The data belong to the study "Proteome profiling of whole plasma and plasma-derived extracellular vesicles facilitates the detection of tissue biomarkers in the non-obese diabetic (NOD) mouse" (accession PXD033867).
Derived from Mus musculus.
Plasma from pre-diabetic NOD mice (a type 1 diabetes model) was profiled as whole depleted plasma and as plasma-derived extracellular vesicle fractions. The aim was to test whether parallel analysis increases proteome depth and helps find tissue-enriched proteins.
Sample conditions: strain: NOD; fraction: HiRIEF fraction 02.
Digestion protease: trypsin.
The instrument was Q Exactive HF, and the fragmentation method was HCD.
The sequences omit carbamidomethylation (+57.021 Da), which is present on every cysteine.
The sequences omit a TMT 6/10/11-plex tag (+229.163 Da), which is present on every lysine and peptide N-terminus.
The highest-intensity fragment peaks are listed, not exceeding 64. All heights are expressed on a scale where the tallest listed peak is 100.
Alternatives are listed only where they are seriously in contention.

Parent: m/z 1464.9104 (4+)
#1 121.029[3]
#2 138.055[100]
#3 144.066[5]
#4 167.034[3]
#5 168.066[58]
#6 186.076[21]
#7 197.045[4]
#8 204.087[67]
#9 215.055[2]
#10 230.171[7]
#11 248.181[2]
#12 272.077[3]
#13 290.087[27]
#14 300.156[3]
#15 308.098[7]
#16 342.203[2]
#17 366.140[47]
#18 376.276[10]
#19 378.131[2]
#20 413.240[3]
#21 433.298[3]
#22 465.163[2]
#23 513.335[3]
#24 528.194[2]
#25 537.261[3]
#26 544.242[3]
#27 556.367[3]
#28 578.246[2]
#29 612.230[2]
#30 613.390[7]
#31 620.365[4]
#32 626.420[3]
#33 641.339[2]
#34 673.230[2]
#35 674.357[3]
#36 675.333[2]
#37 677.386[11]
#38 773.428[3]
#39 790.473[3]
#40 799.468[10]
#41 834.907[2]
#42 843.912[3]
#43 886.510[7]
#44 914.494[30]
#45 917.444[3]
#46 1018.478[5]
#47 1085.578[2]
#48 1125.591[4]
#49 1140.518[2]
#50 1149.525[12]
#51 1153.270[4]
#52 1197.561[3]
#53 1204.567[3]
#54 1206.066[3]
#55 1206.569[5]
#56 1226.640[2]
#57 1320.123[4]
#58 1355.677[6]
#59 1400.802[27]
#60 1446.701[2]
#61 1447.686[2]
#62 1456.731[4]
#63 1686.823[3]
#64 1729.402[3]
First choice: not identified
Precursor neutral mass: 5855.612 Da